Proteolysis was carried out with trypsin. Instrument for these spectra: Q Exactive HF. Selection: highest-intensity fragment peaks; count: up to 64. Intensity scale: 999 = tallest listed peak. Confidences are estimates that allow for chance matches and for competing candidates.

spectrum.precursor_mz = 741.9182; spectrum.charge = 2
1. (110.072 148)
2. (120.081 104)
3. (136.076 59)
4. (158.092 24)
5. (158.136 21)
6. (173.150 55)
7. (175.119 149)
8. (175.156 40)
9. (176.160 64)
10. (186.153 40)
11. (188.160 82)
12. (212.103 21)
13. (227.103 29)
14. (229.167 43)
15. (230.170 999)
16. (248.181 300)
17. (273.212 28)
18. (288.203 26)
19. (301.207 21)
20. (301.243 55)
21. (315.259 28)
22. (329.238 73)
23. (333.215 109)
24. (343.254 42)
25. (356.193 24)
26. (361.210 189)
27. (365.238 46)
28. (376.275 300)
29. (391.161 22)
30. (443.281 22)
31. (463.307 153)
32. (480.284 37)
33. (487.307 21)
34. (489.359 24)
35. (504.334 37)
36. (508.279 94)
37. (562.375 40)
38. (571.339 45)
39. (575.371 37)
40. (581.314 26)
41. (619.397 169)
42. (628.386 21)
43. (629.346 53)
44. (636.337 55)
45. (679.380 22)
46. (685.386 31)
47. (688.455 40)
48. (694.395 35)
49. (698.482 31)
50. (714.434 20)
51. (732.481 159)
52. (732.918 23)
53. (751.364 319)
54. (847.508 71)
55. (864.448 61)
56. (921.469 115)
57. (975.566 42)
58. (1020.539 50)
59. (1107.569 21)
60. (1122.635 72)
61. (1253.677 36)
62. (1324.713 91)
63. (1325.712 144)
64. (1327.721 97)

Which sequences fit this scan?
(tmt)-MFQDIGVSK(tmt) [99%]

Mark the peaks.
120.081 -> immonium F; 230.170 -> cleaved tag; 333.215 -> a1; 361.210 -> b1; 376.275 -> y1; 391.161 -> int FQD; 463.307 -> y2; 480.284 -> a2; 508.279 -> b2; 562.375 -> y3; 619.397 -> y4; 636.337 -> b3; 732.481 -> y5; 732.918 -> prec-H2O++; 751.364 -> b4; 847.508 -> y6; 864.448 -> b5; 921.469 -> b6; 975.566 -> y7; 1020.539 -> b7; 1107.569 -> b8; 1122.635 -> y8